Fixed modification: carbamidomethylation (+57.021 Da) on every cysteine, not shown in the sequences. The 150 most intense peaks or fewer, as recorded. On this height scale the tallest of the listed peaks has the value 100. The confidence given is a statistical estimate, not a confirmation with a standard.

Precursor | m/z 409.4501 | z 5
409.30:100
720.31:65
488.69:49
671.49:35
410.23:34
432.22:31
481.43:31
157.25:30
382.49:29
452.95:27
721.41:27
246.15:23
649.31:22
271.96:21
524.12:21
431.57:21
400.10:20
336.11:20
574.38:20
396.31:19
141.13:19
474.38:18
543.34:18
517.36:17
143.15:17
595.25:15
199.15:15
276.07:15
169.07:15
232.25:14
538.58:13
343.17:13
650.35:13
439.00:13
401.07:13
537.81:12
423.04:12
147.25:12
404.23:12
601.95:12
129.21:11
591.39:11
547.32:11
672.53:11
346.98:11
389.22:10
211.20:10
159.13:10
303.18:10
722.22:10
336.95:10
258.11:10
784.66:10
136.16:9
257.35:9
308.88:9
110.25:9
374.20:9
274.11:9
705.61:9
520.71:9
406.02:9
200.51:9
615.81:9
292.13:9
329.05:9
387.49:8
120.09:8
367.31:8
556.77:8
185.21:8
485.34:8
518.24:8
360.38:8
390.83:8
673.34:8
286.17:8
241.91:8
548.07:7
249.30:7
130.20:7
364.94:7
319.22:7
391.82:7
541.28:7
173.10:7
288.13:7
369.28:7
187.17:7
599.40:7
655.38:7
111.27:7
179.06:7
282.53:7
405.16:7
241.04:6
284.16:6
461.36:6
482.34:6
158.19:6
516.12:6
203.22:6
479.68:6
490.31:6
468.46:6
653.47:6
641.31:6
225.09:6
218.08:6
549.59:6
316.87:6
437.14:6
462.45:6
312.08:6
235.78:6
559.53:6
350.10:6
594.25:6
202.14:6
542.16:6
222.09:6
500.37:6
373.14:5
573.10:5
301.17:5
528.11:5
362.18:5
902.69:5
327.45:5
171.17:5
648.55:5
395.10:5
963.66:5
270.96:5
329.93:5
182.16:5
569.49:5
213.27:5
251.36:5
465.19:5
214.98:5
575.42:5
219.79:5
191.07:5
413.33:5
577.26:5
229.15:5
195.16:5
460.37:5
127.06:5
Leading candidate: GGALVTRPLSHAVLPGITRK
Confidence: very high, 99%
PTMs: none; Formula: C91H159N29O24; Share of listed intensity explained: 10%; Bonds covered: 9 of 19; Residues the ladder does not order: G1-R7, L9-V13
Assignments: y(1) (147.25) | y(2) (303.18) | y(3) (404.23) | y(12)³⁺ (431.57) | y(4) (517.36) | y(4) M+1 (518.24) | y(5) (574.38) | y(5) M+1 (575.42) | b(7) (655.38) | y(6) (671.49) | y(6) M+1 (672.53) | y(7) (784.66)

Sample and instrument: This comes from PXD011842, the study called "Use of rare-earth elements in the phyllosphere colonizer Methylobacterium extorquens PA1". Taxonomy: Methylorubrum extorquens PA1. Experimental condition: strain: PA1; material: bacterial cells. The enzyme used for digestion was trypsin. The peptide ions were fragmented by HCD; the mass spectrometer was Orbitrap Fusion. The fragment scans are low resolution (about ±0.5 m/z).